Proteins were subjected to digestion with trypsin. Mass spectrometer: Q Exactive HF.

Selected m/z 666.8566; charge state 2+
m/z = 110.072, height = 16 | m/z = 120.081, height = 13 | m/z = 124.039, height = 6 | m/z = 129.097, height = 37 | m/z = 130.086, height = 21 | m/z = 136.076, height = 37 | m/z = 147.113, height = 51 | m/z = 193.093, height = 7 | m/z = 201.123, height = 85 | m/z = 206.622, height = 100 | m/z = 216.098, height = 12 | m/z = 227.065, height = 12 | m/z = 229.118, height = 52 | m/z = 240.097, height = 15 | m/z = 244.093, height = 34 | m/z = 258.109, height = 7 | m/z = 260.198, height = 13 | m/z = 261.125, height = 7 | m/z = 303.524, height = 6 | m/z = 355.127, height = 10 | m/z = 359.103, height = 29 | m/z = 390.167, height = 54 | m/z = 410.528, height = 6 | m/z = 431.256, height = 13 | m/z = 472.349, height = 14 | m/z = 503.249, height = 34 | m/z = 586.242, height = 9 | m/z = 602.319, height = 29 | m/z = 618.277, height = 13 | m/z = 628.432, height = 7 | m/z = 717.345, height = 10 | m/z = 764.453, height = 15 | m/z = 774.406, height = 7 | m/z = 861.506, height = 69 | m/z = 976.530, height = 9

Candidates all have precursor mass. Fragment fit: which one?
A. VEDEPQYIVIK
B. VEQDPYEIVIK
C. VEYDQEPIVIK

Candidate B.

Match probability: 99%
Fragment ions:
ion	m/z
a2	201.123
y7	861.506
int(PYE)	390.167
b2	229.118
y1	147.113
Imm-Y	136.076
int(QD)	244.093
int(PYEI)	503.249
int(PYEIV)	602.319
y1-NH3	130.086
int(EQ-H2O)	240.097
y6	764.453
y4	472.349
y7(2+)	431.256
y2	260.198
int(QD-CO)	216.098
y8	976.530
int(PY)	261.125
int(EQ)	258.109